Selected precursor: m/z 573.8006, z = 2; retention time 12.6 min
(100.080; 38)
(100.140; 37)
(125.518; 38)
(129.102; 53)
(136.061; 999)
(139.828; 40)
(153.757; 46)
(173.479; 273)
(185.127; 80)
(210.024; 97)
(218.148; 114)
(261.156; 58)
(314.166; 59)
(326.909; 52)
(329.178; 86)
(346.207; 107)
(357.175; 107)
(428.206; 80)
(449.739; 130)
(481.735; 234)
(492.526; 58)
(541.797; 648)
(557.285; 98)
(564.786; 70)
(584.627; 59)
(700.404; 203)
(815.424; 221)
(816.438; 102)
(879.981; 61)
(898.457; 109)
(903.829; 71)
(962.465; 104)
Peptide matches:
* ALM[+15.9949]DKPSNVR (prob. 90%)
Formula: C47H83N15O16S
Theoretical neutral mass: 1145.5863 Da
Intensity explained: 37%
Species: Schizosaccharomyces japonicus
Observed mass: 1145.587 Da
Residues the ladder does not order: A1-L2, K5-R10
Fragment matches: 185.127 b2, 449.739 y8-CH4SO++, 481.735 y8++, 541.797 precursor-CH4SO++, 564.786 precursor-H2O++, 700.404 y6, 815.424 y7, 962.465 y8

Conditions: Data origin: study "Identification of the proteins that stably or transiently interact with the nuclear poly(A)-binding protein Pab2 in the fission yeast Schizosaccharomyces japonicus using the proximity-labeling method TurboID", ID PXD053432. This one is from Schizosaccharomyces japonicus. Sample conditions: material: vegetative cells; genotype: Pab2-TurboID fusion; treatment: bait: Pab2-TurboID proximity labeling; extract: streptavidin enrichment of biotinylated proteins. Peptides were generated by digestion with trypsin. For these measurements the instrument was Orbitrap Fusion and fragmentation was done by HCD.